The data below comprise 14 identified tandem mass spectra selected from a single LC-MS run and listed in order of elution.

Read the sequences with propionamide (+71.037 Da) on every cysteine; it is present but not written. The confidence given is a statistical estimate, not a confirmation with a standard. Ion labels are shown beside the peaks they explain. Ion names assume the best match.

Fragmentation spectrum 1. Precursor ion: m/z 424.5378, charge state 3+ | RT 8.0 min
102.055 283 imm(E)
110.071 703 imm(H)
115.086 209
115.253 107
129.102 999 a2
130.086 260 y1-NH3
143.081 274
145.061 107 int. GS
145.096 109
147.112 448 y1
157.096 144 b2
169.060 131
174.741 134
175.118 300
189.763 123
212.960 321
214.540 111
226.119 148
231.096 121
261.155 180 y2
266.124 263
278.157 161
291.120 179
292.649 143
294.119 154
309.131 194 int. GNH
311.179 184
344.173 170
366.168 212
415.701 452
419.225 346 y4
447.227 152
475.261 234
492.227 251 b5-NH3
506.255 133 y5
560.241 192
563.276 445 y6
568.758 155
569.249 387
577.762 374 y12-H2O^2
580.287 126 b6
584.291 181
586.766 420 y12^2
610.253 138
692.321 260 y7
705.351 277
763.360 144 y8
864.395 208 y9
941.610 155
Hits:
1. VGNHTAEGSGTNK (confidence 0.99)

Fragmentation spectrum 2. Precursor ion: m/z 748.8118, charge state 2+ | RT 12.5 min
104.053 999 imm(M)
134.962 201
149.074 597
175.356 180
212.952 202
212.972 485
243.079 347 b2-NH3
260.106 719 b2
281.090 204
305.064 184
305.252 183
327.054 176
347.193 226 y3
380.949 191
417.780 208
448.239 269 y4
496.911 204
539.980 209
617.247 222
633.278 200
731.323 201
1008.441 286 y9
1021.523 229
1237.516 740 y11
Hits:
1. MQNDTTDNETAEK (confidence 0.90)

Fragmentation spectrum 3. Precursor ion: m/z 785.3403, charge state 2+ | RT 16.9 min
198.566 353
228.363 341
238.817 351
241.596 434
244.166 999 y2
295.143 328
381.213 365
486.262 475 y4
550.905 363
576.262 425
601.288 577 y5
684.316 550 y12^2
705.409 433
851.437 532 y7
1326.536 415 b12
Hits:
1. SDSENDAHLDNQPK (confidence 0.90)

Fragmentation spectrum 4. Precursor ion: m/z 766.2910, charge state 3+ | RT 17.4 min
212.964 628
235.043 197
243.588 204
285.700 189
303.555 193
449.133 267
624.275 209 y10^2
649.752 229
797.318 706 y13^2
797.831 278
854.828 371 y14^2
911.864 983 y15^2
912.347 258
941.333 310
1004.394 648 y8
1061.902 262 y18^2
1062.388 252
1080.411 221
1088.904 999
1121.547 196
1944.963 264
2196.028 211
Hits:
1. CDGQNDCGDRSDEENCAPR (confidence 0.90)

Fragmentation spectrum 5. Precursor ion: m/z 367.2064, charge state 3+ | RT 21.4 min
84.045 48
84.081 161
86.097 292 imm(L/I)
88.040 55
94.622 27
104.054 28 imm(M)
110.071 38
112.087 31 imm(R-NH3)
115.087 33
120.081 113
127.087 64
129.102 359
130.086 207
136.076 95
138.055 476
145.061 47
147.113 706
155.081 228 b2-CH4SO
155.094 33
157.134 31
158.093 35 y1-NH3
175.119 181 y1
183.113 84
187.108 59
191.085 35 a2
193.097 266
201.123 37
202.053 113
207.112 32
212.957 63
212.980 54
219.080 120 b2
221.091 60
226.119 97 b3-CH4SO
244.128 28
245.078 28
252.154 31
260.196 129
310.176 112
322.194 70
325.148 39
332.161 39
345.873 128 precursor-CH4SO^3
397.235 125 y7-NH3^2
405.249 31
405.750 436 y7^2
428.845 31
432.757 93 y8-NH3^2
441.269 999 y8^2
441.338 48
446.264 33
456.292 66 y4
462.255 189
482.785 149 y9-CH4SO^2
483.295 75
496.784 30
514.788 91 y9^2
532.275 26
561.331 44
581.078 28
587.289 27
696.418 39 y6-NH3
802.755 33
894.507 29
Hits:
1. AM(ox)APTRPLAR (confidence 0.99)

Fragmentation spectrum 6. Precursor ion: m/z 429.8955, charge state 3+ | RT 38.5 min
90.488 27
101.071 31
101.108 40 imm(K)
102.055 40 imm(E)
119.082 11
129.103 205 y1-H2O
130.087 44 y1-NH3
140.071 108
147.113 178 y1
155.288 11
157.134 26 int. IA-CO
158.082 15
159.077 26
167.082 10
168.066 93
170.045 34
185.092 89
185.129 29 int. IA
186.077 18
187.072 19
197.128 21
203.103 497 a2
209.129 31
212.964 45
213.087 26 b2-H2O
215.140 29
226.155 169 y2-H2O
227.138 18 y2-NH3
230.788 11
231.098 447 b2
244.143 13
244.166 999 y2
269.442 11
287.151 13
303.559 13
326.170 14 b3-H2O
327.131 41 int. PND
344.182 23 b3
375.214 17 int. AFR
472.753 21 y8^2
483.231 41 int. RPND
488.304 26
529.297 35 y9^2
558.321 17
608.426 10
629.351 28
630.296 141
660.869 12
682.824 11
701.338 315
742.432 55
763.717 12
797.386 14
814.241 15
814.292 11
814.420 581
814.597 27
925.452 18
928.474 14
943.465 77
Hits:
1. TEIAFRPNDPK (confidence 0.90)

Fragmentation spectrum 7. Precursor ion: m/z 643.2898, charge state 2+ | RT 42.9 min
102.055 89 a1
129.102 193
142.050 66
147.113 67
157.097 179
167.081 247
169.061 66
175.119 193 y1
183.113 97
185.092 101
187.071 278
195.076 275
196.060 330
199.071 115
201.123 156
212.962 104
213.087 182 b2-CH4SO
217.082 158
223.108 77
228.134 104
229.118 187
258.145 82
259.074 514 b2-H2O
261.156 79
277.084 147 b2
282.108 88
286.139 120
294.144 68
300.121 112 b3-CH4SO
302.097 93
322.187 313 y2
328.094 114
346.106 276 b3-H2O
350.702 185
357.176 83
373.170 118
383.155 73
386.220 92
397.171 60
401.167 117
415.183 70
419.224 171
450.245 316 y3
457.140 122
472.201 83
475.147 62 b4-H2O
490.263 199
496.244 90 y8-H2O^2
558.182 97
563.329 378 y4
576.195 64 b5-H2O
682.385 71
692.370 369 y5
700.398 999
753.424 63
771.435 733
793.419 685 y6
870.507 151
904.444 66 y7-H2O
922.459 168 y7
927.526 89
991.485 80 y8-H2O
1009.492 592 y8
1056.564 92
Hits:
1. EM(ox)SETELQFR (confidence 0.99)

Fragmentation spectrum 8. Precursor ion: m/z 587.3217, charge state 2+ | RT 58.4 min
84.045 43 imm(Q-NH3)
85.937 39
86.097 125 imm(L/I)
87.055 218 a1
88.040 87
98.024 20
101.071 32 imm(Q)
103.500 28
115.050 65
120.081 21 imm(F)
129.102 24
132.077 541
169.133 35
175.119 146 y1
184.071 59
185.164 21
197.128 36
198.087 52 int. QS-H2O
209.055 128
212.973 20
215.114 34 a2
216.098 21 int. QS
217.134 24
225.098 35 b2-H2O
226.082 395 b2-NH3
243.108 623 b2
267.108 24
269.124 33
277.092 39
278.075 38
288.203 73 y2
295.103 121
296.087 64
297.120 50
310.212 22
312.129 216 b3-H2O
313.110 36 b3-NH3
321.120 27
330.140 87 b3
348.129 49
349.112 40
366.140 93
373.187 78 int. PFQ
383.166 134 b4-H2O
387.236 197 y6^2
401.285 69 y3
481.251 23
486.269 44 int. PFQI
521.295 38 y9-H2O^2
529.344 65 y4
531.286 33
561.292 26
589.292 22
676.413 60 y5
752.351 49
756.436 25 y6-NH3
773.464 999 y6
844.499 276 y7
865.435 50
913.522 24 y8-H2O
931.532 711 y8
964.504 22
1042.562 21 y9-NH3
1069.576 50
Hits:
1. NQSAPFQIIR (confidence 0.99)

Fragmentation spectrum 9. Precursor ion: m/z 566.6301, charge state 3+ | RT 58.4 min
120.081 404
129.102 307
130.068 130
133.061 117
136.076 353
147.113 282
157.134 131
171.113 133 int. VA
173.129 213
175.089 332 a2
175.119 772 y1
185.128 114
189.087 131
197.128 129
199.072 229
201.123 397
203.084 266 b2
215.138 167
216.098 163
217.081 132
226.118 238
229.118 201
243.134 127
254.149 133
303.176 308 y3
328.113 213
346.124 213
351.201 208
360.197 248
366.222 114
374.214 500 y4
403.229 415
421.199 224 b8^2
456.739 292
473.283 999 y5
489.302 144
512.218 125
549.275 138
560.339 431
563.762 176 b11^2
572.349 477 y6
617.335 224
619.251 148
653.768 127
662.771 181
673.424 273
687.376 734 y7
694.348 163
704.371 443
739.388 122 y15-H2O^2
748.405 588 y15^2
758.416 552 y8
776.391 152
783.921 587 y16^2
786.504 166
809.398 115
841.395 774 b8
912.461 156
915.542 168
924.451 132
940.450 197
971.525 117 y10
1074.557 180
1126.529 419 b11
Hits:
1. MAGVRPDNVADVVAGAR (confidence 0.99)

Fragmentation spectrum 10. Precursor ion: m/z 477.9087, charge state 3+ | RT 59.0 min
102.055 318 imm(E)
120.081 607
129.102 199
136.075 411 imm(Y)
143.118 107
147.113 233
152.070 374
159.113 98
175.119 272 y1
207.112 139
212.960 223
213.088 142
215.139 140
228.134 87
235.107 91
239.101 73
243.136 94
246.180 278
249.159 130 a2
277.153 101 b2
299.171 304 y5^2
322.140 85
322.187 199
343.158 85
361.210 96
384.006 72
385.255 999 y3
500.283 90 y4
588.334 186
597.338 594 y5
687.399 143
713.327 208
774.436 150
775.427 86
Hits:
1. YLGDASVEPDPLR (confidence 0.90)

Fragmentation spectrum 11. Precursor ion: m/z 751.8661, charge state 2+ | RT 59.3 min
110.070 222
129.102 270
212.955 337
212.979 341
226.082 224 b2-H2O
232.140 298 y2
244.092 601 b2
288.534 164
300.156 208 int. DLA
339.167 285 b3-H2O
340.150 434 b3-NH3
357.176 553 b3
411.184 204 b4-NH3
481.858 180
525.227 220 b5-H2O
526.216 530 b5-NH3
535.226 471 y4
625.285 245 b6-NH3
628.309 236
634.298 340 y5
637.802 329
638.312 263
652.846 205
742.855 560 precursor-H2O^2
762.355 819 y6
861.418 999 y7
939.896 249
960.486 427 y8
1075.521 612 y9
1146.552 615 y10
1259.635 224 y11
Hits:
1. QDLADVVQVCEGR (confidence 0.99)

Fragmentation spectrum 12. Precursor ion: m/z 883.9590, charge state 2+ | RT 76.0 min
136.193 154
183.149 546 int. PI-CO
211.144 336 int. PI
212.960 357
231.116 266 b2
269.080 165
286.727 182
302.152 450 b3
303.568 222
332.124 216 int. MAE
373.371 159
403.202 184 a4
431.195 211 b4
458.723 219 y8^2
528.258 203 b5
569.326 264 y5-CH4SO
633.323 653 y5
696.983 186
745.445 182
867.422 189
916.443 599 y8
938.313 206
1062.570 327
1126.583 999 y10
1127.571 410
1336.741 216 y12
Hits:
1. VMAEPIPLPADPM(ox)ELK (confidence 0.90)

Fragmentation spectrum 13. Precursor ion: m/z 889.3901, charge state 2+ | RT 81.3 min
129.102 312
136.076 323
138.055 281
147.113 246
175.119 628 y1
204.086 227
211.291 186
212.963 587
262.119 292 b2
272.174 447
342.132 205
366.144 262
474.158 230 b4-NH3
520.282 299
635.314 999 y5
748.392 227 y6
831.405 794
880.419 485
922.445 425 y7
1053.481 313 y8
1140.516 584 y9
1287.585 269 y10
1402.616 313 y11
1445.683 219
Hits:
1. FNNDFSMCLPEFSR (confidence 0.99)

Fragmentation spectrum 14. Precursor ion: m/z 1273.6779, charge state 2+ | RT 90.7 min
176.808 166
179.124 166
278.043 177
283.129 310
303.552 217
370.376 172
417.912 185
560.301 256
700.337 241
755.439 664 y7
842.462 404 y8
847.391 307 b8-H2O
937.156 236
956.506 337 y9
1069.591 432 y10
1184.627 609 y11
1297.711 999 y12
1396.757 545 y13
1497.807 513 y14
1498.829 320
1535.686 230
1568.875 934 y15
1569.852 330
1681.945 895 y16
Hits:
1. LDTMGFTVLATVLDLNSPGALELR (confidence 0.90)

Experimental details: This sample is of Bos taurus origin. The sample: strain: German Holstein; material: kidney cortex and medulla; medium: total mixed ration, 15% crude protein. Proteins were digested with trypsin. The peptides were measured on Q Exactive HF.